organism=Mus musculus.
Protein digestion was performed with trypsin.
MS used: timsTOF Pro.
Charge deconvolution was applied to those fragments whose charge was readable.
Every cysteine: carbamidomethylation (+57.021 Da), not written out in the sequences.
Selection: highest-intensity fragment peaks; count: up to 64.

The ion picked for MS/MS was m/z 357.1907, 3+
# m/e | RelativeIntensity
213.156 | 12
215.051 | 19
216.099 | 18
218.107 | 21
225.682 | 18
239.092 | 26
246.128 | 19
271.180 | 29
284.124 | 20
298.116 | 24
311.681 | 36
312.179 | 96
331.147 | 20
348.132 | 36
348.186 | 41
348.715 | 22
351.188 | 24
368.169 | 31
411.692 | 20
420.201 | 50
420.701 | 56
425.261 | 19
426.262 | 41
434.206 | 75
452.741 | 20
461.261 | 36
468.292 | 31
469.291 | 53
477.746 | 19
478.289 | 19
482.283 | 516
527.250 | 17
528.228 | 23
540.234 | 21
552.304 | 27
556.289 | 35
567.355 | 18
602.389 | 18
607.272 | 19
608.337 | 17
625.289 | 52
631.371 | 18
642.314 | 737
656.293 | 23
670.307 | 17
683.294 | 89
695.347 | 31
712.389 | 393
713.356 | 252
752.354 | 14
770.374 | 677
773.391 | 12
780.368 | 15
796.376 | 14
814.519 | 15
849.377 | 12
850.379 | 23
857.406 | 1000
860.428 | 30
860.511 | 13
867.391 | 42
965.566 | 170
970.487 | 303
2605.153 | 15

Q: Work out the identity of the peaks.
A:
312.18 → y(2) +HR
425.26 → y(3) +L
482.28 → y(4) +G
642.31 → y(5) +C
713.36 → y(6) +A
770.37 → y(7) +G
857.41 → y(8) +S
970.49 → y(9) +L
625.29 → y(5)-NH3
420.20 → y(8)-H2O 2+
351.19 → precursor-H2O 3+
216.10 → int SGA

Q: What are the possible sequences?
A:
* VLSGACGLHR (prob. 0.99)